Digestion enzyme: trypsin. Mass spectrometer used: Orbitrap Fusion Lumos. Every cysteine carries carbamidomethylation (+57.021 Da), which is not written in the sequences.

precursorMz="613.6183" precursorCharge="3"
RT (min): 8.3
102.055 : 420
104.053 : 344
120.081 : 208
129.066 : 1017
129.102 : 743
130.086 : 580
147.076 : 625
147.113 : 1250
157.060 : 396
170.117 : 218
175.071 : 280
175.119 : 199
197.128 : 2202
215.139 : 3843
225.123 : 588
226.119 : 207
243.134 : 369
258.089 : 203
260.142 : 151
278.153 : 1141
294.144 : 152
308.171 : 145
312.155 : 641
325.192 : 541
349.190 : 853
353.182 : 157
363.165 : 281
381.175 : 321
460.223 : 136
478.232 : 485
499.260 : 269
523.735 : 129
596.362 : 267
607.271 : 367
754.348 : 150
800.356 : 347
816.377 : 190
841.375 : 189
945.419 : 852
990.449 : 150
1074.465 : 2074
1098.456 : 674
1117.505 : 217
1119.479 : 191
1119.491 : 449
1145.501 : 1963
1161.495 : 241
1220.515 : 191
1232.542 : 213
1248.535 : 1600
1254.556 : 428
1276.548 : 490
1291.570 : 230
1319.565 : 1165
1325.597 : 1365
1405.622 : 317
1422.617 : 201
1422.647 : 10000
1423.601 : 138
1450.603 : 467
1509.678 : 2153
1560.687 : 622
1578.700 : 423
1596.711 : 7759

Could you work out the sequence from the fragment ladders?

The neutral mass of the precursor (m/z 613.6183, 3+) is 1837.833 Da.

Stepping through the y ions from the C-terminus, beginning from water plus a proton (19.018):
y1 147.113: +128.095 = K
y2 278.153: +131.040 = M
y3 349.190: +71.037 = A
y4 478.232: +129.042 = E
y5 607.271: +129.039 = E
y6 754.348: +147.077 = F
y7 841.375: +87.027 = S
y9 1098.456: +257.081 = tentatively C(+57.02) + P, order unknown
y10 1254.556: +156.100 = R
y11 1325.597: +71.041 = A
y12 1422.647: +97.050 = P
y13 1509.678: +87.031 = S
y14 1596.711: +87.033 = S
From the end of the y ladder to the whole peptide (MH+): 242.13 = tentatively E + L/I, or K + N, order unknown

Putting the steps together: (242.13 Da)SSPAR(257.081 Da)SFEEAMK. This is not a full sequence.

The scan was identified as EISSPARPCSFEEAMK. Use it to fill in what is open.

242.13 Da is EI, whose residues add up to 242.127.
257.081 Da is PC[Carbamidomethyl], whose residues add up to 257.083.
Total: 1837.834 Da calculated, 1837.833 Da from the precursor.

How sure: 0.99
Ions assigned: y(1) at 147.113 | y(2) at 278.153 | y(3) at 349.190 | y(4) at 478.232 | y(5) at 607.271 | y(6) at 754.348 | y(7) at 841.375 | y(9) at 1098.456 | y(10) at 1254.556 | y(11) at 1325.597 | y(12) at 1422.647 | y(13) at 1509.678 | y(14) at 1596.711 | b(2) at 243.134 | y(1)-H2O at 129.102 | y(1)-NH3 at 130.086 | y(2)-H2O at 260.142 | y(4)-H2O at 460.223 | y(12)-NH3 at 1405.622 | y(14)-H2O at 1578.700 | b(2)-H2O at 225.123 | b(3)-H2O at 312.155 | a(1) at 102.055 | a(2) at 215.139 | internal SS-CO at 147.076 | internal SS-H2O at 157.060 | internal SS at 175.071 | internal PC at 258.089 | M immonium at 104.053 | F immonium at 120.081